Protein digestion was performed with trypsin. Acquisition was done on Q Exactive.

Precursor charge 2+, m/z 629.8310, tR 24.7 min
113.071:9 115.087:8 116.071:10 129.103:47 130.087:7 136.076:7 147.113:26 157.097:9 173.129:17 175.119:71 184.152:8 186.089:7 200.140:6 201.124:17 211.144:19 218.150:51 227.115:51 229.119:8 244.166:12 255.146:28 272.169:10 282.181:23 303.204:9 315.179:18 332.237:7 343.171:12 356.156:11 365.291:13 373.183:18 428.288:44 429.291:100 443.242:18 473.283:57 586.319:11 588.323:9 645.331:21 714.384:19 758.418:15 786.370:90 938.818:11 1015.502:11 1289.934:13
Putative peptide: SREQIGDLNAR 0.99
Mods: none | Calculated mass: 1257.6426 Da | Cleavages seen: 7 of 10 | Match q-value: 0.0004 | Measured neutral mass: 1257.647 Da | Residues whose order the peaks leave open: G6-D7, L8-A10
Assignments: y1 175.119 | b2-NH3 227.115 | y3-NH3 343.171 | b3-NH3 356.156 | b3 373.183 | y4 473.283 | y10++ 586.319 | y6 645.331 | y7 758.418 | b7 786.370 | y9 1015.502